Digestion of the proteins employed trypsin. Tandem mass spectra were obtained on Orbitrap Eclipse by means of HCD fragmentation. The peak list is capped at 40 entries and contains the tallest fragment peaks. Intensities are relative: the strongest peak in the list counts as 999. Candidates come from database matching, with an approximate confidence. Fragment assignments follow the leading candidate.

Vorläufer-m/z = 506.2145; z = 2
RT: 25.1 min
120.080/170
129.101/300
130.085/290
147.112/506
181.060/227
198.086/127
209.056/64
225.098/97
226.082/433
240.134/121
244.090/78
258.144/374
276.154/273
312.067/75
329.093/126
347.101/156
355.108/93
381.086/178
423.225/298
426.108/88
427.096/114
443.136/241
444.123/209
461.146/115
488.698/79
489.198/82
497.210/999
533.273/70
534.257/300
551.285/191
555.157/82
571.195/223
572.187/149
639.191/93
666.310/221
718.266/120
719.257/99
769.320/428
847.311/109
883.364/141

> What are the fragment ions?
mz,ion
147.112,y(1) +K
276.154,y(2) +E
423.225,y(3) +F
551.285,y(4) +Q
666.310,y(5) +D
769.320,y(6) +C
883.364,y(7) +N
461.146,b(4)
129.101,y(1)-H2O
130.085,y(1)-NH3
258.144,y(2)-H2O
533.273,y(4)-H2O
534.257,y(4)-NH3
225.098,b(2)-H2O
226.082,b(2)-NH3
329.093,b(3)-NH3
443.136,b(4)-H2O
444.123,b(4)-NH3
571.195,b(5)-H2O
718.266,b(6)-H2O
847.311,b(7)-H2O
497.210,precursor-H2O^2
347.101,int(CDQ)
120.080,immonium F

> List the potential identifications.
QNCDQFEK
Confidence: secure
Runners-up: n/a

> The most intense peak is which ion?
That's precursor-H2O^2 at m/z 497.210, in other words the whole peptide after loss of water.

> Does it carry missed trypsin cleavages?
No missed sites.